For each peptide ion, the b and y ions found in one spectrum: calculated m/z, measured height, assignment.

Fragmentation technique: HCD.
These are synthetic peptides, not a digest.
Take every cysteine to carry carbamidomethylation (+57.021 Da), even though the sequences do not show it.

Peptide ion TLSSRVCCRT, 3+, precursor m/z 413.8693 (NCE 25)
695.296 / 0.004 [y5]
596.228 / 0.005 [y4]
569.776 / 0.119 [y9++]
560.771 / 0.018 [b9++]
513.234 / 1.000 [y8++]
469.718 / 0.030 [y7++]
436.197 / 0.002 [y3]
426.202 / 0.003 [y6++]
302.171 / 0.001 [b3]
276.167 / 0.001 [y2]
215.139 / 0.041 [b2]
120.066 / 0.002 [y1]

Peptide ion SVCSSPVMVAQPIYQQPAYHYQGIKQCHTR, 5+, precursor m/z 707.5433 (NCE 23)
1194.587 / 0.045 [y19++]
1146.528 / 0.017 [b11]
1146.061 / 0.011 [y18++]
1089.519 / 0.068 [y17++]
1018.470 / 0.020 [b10]
1007.987 / 0.032 [y16++]
947.432 / 0.047 [b9]
943.958 / 0.038 [y15++]
939.795 / 0.008 [y23+++]
896.115 / 0.007 [y22+++]
879.928 / 0.158 [y14++]
863.092 / 0.031 [y21+++]
848.364 / 0.154 [b8]
839.413 / 0.046 [y20+++]
796.727 / 1.000 [y19+++]
795.883 / 0.016 [y12++]
764.376 / 0.042 [y18+++]
726.681 / 0.092 [y17+++]
717.324 / 0.095 [b7]
714.352 / 0.018 [y11++]
672.327 / 0.033 [y16+++]
645.822 / 0.011 [y10++]
629.641 / 0.006 [y15+++]
618.255 / 0.012 [b6]
586.955 / 0.036 [y14+++]
564.291 / 0.004 [y9++]
521.202 / 0.031 [b5]
500.261 / 0.006 [y8++]
434.170 / 0.007 [b4]
415.208 / 0.009 [y6++]
413.226 / 0.005 [y3]
347.138 / 0.055 [b3]
276.167 / 0.005 [y2]
187.108 / 0.100 [b2]
175.119 / 0.009 [y1]

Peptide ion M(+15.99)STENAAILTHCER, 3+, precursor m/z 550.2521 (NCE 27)
999.504 / 0.084 [y8]
928.467 / 0.278 [y7]
834.366 / 0.079 [b8]
815.383 / 0.718 [y6]
751.357 / 0.577 [y13++]
721.282 / 0.079 [b7]
707.841 / 1.000 [y12++]
702.299 / 0.764 [y5]
657.317 / 0.651 [y11++]
601.251 / 0.434 [y4]
592.796 / 0.755 [y10++]
535.774 / 0.274 [y9++]
500.256 / 0.483 [y8++]
464.737 / 0.201 [y7++]
464.192 / 0.247 [y3]
408.195 / 0.440 [y6++]
351.653 / 0.228 [y5++]
301.129 / 0.088 [y4++]
235.075 / 0.421 [b2]
175.119 / 0.065 [y1]

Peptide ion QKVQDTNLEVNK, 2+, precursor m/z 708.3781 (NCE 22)
1269.643 / 0.008 [b11]
1159.595 / 0.118 [y10]
1155.600 / 0.023 [b10]
1060.527 / 0.080 [y9]
1056.532 / 0.021 [b9]
932.468 / 0.055 [y8]
927.489 / 0.007 [b8]
817.441 / 0.058 [y7]
716.394 / 0.018 [y6]
700.362 / 1.000 [b6]
644.349 / 0.030 [y11++]
635.325 / 0.010 [b11++]
602.351 / 0.008 [y5]
599.315 / 0.025 [b5]
578.304 / 0.003 [b10++]
528.770 / 0.007 [b9++]
489.267 / 0.026 [y4]
484.288 / 0.012 [b4]
360.224 / 0.041 [y3]
356.229 / 0.065 [b3]
261.156 / 0.062 [y2]
257.161 / 0.020 [b2]
147.113 / 0.017 [y1]

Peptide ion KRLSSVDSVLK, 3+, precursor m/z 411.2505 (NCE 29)
972.547 / 0.091 [b9]
873.479 / 0.120 [b8]
786.447 / 0.080 [b7]
747.425 / 0.090 [y7]
660.393 / 0.158 [y6]
572.352 / 0.094 [b5]
561.324 / 1.000 [y5]
552.325 / 0.079 [y10++]
543.319 / 0.125 [b10++]
486.777 / 0.203 [b9++]
485.319 / 0.048 [b4]
446.297 / 0.270 [y4]
437.243 / 0.099 [b8++]
393.727 / 0.131 [b7++]
359.265 / 0.073 [y3]
336.214 / 0.059 [b6++]
286.679 / 0.047 [b5++]
260.197 / 0.419 [y2]
147.113 / 0.613 [y1]
143.105 / 0.036 [b2++]

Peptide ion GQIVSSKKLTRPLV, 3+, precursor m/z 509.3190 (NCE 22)
828.494 / 0.006 [b8]
826.551 / 0.007 [y7]
704.935 / 0.012 [b13++]
700.399 / 0.004 [b7]
698.456 / 0.031 [y6]
670.935 / 1.000 [y12++]
614.393 / 0.672 [y11++]
599.867 / 0.006 [b11++]
585.372 / 0.039 [y5]
564.859 / 0.216 [y10++]
521.343 / 0.034 [y9++]
477.827 / 0.006 [y8++]
471.293 / 0.027 [b9++]
414.751 / 0.011 [b8++]
413.779 / 0.020 [y7++]
398.240 / 0.023 [b4]
349.732 / 0.012 [y6++]
328.223 / 0.008 [y3]
299.171 / 0.124 [b3]
186.087 / 0.468 [b2]
118.086 / 0.008 [y1]

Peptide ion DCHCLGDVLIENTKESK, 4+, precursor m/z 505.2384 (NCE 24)
1070.439 / 0.008 [b9]
1061.584 / 0.007 [y9]
957.355 / 0.130 [b8]
948.500 / 0.049 [y8]
858.287 / 0.311 [b7]
835.416 / 0.143 [y7]
743.260 / 0.062 [b6]
706.373 / 0.054 [y6]
686.238 / 0.056 [b5]
666.854 / 0.298 [y12++]
638.343 / 0.225 [y11++]
634.973 / 0.007 [y16+++]
592.330 / 0.008 [y5]
581.630 / 0.032 [y15+++]
580.830 / 0.265 [y10++]
573.154 / 0.057 [b4]
535.943 / 0.016 [y14+++]
535.723 / 0.038 [b9++]
531.295 / 1.000 [y9++]
479.181 / 0.141 [b8++]
474.753 / 0.690 [y8++]
429.647 / 0.224 [b7++]
425.898 / 0.005 [y11+++]
418.211 / 0.117 [y7++]
413.124 / 0.017 [b3]
387.556 / 0.083 [y10+++]
372.134 / 0.054 [b6++]
363.187 / 0.005 [y3]
354.533 / 0.116 [y9+++]
353.690 / 0.013 [y6++]
343.623 / 0.036 [b5++]
316.838 / 0.015 [y8+++]
287.081 / 0.015 [b4++]
276.065 / 0.007 [b2]
234.145 / 0.080 [y2]
147.113 / 0.014 [y1]

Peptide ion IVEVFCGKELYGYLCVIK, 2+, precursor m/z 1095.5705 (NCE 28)
1749.870 / 0.098 [y14]
1602.802 / 0.366 [y13]
1442.771 / 0.428 [y12]
1385.750 / 0.108 [y11]
1338.676 / 0.312 [b11]
1257.655 / 0.622 [y10]
1175.613 / 0.427 [b10]
1128.612 / 0.468 [y9]
1062.529 / 0.390 [b9]
1039.028 / 0.297 [y17++]
1022.518 / 0.077 [b17++]
1015.528 / 0.544 [y8]
989.494 / 1.000 [y16++]
965.976 / 0.083 [b16++]
933.486 / 0.084 [b8]
924.973 / 0.772 [y15++]
916.442 / 0.275 [b15++]
875.439 / 0.744 [y14++]
852.465 / 0.624 [y7]
836.426 / 0.200 [b14++]
801.905 / 0.368 [y13++]
779.884 / 0.310 [b13++]
748.370 / 0.231 [b6]
698.352 / 0.117 [b12++]
632.380 / 0.272 [y5]
588.339 / 0.215 [b5]
519.296 / 0.414 [y4]
441.271 / 0.512 [b4]
359.265 / 0.188 [y3]
342.202 / 0.837 [b3]
260.197 / 0.309 [y2]
213.160 / 0.345 [b2]
147.113 / 0.210 [y1]

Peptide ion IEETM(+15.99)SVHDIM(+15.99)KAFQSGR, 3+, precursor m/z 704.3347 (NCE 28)
1058.446 / 0.066 [b9]
999.456 / 0.442 [y17++]
940.467 / 0.067 [y8]
934.935 / 1.000 [y16++]
870.414 / 0.426 [y15++]
819.890 / 0.193 [y14++]
793.432 / 0.141 [y7]
759.352 / 0.071 [b13++]
746.372 / 0.376 [y13++]
665.337 / 0.346 [y6]
653.322 / 0.278 [y11++]
594.299 / 0.245 [y5]
527.279 / 0.074 [y9++]
470.737 / 0.054 [y8++]
447.231 / 0.043 [y4]
372.177 / 0.193 [b3]
319.172 / 0.063 [y3]
243.134 / 0.776 [b2]
175.119 / 0.072 [y1]

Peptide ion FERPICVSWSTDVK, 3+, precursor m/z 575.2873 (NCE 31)
1081.498 / 0.041 [y9]
989.487 / 0.238 [b8]
921.468 / 0.248 [y8]
902.455 / 0.198 [b7]
822.399 / 1.000 [y7]
803.387 / 0.633 [b6]
788.893 / 0.149 [y13++]
735.367 / 0.690 [y6]
724.372 / 0.198 [y12++]
646.321 / 0.023 [y11++]
643.356 / 0.623 [b5]
549.288 / 0.782 [y5]
530.272 / 0.035 [b4]
495.247 / 0.117 [b8++]
462.256 / 0.181 [y4]
451.731 / 0.105 [b7++]
433.219 / 0.162 [b3]
402.197 / 0.590 [b6++]
368.187 / 0.031 [y6++]
361.208 / 0.101 [y3]
322.182 / 0.055 [b5++]
277.118 / 0.093 [b2]
265.640 / 0.020 [b4++]
246.181 / 0.470 [y2]
147.113 / 0.245 [y1]

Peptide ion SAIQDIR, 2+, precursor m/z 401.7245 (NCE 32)
715.410 / 0.045 [y6]
644.373 / 0.505 [y5]
531.289 / 1.000 [y4]
403.230 / 0.355 [y3]
322.690 / 0.046 [y5++]
288.203 / 0.550 [y2]
266.148 / 0.016 [y4++]
175.119 / 0.393 [y1]
159.076 / 0.286 [b2]

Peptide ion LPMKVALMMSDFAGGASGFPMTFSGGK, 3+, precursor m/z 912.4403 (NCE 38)
1300.599 / 0.056 [y14]
1217.609 / 0.073 [b11]
1115.519 / 0.111 [y11]
1028.487 / 0.110 [y10]
971.466 / 0.128 [y9]
884.510 / 0.177 [b8]
824.397 / 1.000 [y8]
753.469 / 0.164 [b7]
727.344 / 0.113 [y7]
640.385 / 0.258 [b6]
609.308 / 0.061 [b11++]
596.304 / 0.438 [y6]
569.348 / 0.098 [b5]
495.256 / 0.333 [y5]
470.280 / 0.083 [b4]
348.188 / 0.541 [y4]
342.185 / 0.046 [b3]
261.156 / 0.283 [y3]
211.144 / 0.288 [b2]
204.134 / 0.125 [y2]
147.113 / 0.211 [y1]

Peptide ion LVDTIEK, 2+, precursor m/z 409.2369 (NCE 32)
704.383 / 0.436 [y6]
605.314 / 1.000 [y5]
490.287 / 0.303 [y4]
429.234 / 0.041 [b4]
389.239 / 0.222 [y3]
328.187 / 0.019 [b3]
276.155 / 0.578 [y2]
213.160 / 0.202 [b2]
147.113 / 0.220 [y1]

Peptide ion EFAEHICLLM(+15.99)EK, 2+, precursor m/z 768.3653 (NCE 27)
1259.612 / 0.198 [y10]
1113.540 / 0.235 [b9]
1059.533 / 0.625 [y8]
1000.456 / 0.447 [b8]
922.474 / 0.792 [y7]
887.372 / 0.206 [b7]
809.390 / 1.000 [y6]
630.310 / 0.535 [y10++]
614.257 / 0.613 [b5]
594.791 / 0.490 [y9++]
536.275 / 0.185 [y4]
530.270 / 0.738 [y8++]
423.191 / 0.468 [y3]
277.118 / 0.206 [b2]
276.155 / 0.213 [y2]
147.113 / 0.285 [y1]